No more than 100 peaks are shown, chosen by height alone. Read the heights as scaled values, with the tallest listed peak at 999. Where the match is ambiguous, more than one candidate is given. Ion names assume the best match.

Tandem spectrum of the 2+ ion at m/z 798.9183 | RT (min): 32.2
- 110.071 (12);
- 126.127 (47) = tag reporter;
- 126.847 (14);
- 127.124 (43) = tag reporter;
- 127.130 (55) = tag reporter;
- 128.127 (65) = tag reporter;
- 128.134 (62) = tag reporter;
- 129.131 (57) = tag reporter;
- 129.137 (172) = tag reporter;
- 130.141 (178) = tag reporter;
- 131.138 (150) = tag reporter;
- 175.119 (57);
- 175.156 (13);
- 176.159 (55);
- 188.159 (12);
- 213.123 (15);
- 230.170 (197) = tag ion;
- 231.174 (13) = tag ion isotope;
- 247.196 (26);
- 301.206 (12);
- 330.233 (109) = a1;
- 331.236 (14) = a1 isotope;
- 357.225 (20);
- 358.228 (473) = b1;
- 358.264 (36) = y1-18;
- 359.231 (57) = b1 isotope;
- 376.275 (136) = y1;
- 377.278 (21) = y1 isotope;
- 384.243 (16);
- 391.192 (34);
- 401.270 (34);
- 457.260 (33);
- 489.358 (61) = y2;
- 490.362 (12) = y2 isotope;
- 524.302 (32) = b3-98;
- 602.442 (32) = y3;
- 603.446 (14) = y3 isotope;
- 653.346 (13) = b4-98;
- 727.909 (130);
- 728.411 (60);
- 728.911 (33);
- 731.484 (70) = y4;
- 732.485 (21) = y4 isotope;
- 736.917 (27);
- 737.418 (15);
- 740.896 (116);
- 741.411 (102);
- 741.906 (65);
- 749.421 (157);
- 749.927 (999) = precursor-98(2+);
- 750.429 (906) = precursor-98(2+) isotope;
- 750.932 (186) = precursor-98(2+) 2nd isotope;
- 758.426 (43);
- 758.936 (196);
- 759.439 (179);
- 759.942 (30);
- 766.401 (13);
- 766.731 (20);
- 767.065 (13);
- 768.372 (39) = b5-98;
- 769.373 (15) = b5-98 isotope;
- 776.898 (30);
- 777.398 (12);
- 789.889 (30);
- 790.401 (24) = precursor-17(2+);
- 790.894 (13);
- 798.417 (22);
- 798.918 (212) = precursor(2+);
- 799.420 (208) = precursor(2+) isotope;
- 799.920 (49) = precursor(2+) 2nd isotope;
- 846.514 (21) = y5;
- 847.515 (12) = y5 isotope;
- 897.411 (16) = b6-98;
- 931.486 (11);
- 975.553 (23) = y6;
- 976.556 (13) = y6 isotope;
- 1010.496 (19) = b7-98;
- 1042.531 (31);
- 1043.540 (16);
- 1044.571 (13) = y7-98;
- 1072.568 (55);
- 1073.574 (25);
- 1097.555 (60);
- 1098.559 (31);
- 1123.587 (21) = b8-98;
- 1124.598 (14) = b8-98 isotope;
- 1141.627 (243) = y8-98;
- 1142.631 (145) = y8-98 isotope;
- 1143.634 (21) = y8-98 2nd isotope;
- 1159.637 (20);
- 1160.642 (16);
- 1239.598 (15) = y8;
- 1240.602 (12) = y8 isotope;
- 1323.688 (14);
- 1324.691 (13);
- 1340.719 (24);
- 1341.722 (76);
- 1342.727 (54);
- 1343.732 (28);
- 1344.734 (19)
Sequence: (+229.16)-QPS(+79.97)EDEIIK(+229.16) (99%)
Mods: a TMT 6/10/11-plex tag on the N-terminus, phosphorylation on S3 and a TMT 6/10/11-plex tag on K9
Theoretical neutral mass: 1595.8213 Da
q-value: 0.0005
Source protein: Astrocytic phosphoprotein PEA-15 (pea15, E7FEH9)
Location: 114-122
Neutral mass: 1595.822 Da
Order not shown by the fragments: P2-S3

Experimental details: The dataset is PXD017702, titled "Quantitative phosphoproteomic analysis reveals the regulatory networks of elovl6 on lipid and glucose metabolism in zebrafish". Species of origin: Danio rerio. Conditions of this sample: material: liver; extract: IMAC phosphopeptide enrichment; tmt mix: wild type and elovl6 knockout livers. Digestion protease: trypsin. The peptide ions were fragmented by HCD; the mass spectrometer was Q Exactive Plus.